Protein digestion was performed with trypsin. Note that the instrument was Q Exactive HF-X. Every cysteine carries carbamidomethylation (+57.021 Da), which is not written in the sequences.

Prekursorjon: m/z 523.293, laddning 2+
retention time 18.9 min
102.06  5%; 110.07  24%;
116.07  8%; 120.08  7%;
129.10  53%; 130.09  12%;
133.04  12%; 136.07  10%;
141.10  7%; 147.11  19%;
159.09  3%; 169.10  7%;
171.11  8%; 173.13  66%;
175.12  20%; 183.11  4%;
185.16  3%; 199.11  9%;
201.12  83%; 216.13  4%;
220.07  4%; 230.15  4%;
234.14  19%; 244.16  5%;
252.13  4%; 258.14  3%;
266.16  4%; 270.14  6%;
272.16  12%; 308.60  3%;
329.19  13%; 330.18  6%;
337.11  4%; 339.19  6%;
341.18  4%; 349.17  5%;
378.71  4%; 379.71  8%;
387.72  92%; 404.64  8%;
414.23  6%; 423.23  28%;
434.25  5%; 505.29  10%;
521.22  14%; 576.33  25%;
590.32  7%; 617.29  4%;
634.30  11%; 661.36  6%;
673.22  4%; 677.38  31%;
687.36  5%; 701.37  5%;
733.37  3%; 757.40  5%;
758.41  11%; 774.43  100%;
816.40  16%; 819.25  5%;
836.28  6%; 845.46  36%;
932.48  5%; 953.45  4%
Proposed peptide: SLAPTAAMKR [99%]
PTMs: none
Molecular formula: C44H80N14O13S
Explained intensity: 63%
Backbone bonds with an ion: 7 of 9
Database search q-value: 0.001
Neutral mass: 1044.571 Da
Marked peaks:
m/z 141.10: internal AP-CO
m/z 169.10: internal AP
m/z 171.11: internal PT-CO
m/z 173.13: a2+
m/z 175.12: y1+
m/z 183.11: b2-H2O+
m/z 199.11: internal PT
m/z 201.12: b2+
m/z 244.16: a3+
m/z 252.13: internal APT-H2O
m/z 270.14: internal APT
m/z 272.16: b3+
m/z 330.18: y6-H2O++
m/z 339.19: y6++
m/z 341.18: internal APTA
m/z 378.71: y7-H2O++
m/z 387.72: y7++
m/z 414.23: y8-H2O++
m/z 423.23: y8++
m/z 434.25: y3+
m/z 505.29: y4+
m/z 576.33: y5+
m/z 677.38: y6+
m/z 757.40: y7-NH3+
m/z 774.43: y7+
m/z 845.46: y8+